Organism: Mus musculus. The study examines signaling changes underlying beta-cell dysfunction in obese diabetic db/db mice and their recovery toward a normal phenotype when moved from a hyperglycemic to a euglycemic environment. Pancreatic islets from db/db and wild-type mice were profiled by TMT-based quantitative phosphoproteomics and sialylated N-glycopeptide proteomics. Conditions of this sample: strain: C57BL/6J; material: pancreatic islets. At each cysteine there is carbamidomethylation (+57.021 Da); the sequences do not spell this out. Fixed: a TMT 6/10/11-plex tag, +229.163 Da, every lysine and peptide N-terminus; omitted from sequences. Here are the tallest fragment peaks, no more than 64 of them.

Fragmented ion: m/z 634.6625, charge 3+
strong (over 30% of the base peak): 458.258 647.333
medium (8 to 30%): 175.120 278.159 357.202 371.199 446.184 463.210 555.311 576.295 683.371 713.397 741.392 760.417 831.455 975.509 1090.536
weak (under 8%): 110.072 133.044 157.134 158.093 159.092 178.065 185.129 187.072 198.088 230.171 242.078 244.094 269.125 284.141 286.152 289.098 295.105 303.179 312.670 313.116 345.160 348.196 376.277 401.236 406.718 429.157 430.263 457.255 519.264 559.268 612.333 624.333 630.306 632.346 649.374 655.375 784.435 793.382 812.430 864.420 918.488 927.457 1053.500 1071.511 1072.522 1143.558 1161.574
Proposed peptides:
* GGGGPWAN[Deamidated]GSALALCQR: 50%
* GGGGPWANGSALALCQR isolated at M+1: 35%
Source protein: Mucolipin-1 (Mcoln1, Q99J21)
Position in protein: 152-168
Measured neutral mass: 1900.966 Da
Assigned peaks (top candidate):
* 458.258 = b4
* 647.333 = y5
* 741.392 = b6
* 760.417 = y6
* 713.397 = a6
* 576.295 = y4
* 463.210 = y3
* 831.455 = y7
* 975.509 = y9
* 175.120 = y1
* 555.311 = b5
* 446.184 = y3-NH3
* 1090.536 = y10
* 159.092 = immonium W
* 812.430 = b7
* 401.236 = b3
* 430.263 = a4
* 927.457 = b8
* 286.152 = y2-NH3
* 133.044 = immonium C(cam)
* 918.488 = y8
* 230.171 = intact tag
* 289.098 = internal CQ
* 303.179 = y2
* 284.141 = internal PW
* 185.129 = internal AL
* 157.134 = internal AL-CO
* 1053.500 = b10-H2O
* 187.072 = internal AN[Deamidated]
* 1072.522 = y10-H2O
* 784.435 = a7
* 559.268 = y4-NH3
* 1161.574 = y11
* 1071.511 = b10
* 630.306 = y5-NH3
* 345.160 = internal ALC
* 158.093 = y1-NH3
* 269.125 = internal GGGP
* 1143.558 = y11-H2O
* 244.094 = internal AN[Deamidated]G